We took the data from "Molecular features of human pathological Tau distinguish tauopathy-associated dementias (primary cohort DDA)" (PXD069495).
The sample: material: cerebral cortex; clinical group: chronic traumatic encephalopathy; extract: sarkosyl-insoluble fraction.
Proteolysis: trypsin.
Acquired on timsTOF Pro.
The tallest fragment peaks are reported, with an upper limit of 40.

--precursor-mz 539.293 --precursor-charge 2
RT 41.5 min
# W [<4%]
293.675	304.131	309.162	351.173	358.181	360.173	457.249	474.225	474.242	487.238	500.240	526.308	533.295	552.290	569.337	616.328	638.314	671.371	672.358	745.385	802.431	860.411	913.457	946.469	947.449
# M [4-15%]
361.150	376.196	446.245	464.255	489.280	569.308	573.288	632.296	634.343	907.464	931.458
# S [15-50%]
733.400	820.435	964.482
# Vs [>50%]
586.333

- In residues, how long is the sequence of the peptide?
  Residue count: 11.

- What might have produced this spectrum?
  IGSSFPLSGGR - 99%

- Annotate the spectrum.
  y4 = 376.196; y5 = 489.280; y6 = 586.333; y7 = 733.400; y8 = 820.435; y9 = 907.464; y10 = 964.482; y4-18 = 358.181; y6-17 = 569.308; y8-18 = 802.431; y10-18 = 946.469; b5-18 = 474.242

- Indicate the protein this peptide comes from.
  Protein-arginine deiminase type-2 (PADI2, Q9Y2J8), residues 431 to 441.

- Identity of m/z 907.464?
  The ion y9 accounts for m/z 907.464: the last 9 residues (SSFPLSGGR), charge 1+.

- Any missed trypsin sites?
  None were missed.